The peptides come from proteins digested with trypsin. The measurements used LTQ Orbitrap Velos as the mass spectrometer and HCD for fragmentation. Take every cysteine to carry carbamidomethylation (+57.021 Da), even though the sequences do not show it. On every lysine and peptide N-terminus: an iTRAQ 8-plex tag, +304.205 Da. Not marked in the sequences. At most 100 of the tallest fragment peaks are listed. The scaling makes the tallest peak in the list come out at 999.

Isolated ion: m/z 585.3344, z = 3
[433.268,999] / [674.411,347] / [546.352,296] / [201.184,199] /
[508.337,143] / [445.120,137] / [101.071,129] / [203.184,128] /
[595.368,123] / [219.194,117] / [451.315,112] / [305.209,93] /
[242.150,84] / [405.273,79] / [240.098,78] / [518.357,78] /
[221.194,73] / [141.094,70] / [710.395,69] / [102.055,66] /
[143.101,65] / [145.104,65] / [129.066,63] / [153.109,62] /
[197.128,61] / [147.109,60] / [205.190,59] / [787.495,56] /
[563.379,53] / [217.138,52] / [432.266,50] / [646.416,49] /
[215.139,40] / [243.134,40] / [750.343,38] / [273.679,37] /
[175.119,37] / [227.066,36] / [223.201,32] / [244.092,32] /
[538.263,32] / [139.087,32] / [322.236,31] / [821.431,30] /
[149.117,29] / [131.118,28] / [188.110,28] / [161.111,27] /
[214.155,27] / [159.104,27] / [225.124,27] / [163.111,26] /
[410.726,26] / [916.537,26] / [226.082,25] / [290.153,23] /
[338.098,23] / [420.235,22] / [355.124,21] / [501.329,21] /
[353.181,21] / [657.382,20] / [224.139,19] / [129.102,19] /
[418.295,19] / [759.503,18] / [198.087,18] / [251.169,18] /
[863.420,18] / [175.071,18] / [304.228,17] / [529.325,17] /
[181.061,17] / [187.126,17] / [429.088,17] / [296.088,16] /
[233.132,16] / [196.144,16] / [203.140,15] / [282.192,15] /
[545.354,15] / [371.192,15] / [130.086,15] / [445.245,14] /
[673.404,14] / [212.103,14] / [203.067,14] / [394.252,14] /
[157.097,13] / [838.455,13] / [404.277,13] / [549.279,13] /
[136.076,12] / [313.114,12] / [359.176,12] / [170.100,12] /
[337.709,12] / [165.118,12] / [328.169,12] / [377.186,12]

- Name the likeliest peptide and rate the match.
  QIQLEQDSGK (near certain, 99%)

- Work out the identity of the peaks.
  101.07	Imm-Q
102.06	Imm-E
175.07	int. DS-CO
203.07	int. DS
214.16	int. IQ-CO
215.14	int. LE-CO
225.12	int. LE-H2O
242.15	int. IQ
243.13	int. LE
244.09	int. QD
305.21	cleaved tag
353.18	int. QLE-H2O
371.19	int. QLE
405.27	a1
410.73	y5-H2O(2+)
433.27	b1
451.32	y1
508.34	y2
518.36	a2
529.33	b2-NH3
546.35	b2
595.37	y3
646.42	a3
657.38	b3-NH3
674.41	b3
710.40	y4
759.50	a4
787.50	b4
821.43	y5-NH3
838.46	y5
916.54	b5

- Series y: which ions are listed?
  y1, y2, y3, y4 and y5.

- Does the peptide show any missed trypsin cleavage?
  No, none.

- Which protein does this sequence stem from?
  Glutamyl-tRNA(Gln) amidotransferase subunit B, mitochondrial (Gatb, A6J5Y1, Rattus norvegicus), residues 187 to 196.

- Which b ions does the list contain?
  b1, b2, b3, b4 and b5.